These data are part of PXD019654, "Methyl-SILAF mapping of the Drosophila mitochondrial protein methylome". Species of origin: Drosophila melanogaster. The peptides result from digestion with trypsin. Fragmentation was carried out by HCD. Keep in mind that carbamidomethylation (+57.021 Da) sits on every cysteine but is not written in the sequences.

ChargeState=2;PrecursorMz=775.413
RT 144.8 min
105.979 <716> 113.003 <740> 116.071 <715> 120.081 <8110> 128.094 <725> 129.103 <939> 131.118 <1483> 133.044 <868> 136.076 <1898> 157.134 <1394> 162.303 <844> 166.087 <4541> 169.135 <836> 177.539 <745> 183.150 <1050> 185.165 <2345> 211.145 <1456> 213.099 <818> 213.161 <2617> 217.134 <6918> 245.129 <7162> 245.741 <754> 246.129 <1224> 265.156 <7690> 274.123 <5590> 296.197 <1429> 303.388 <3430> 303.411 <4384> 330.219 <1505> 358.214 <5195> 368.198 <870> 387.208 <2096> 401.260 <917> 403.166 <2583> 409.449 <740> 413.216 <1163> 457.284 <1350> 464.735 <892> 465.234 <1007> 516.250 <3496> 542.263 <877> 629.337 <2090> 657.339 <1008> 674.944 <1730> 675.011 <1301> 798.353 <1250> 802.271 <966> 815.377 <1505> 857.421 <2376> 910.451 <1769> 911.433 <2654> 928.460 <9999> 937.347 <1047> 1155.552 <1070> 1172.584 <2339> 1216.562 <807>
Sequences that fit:
#1 ICLELGGNAPFIVF [0.99]
Modifications: only the fixed ones; Chemical formula: C73H112N16O19S; Share of listed intensity explained: 67%; Bonds covered: 9 of 13; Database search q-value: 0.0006; Organism: Drosophila melanogaster; Peptide ends: one end was not made by the enzyme; Stretches of unproven order: I1-C2, G6-N8, P10-F11
What each peak is: 166.087 = y1 +F, 265.156 = y2 +V, 274.123 = b2 +IC, 387.208 = b3 +L, 516.250 = b4 +E, 629.337 = b5 +L, 857.421 = b8 +GGN, 928.460 = b9 +A, 1172.584 = b11 +PF, 910.451 = b9-H2O, 911.433 = b9-NH3, 1155.552 = b11-NH3, 246.129 = a2, 185.165 = IV-CO internal, 213.161 = IV internal, 217.134 = PF-CO internal, 245.129 = PF internal, 358.214 = PFI internal, 403.166 = CLE internal, 457.284 = PFIV internal, 120.081 = Imm-F, 133.044 = Imm-C(cam)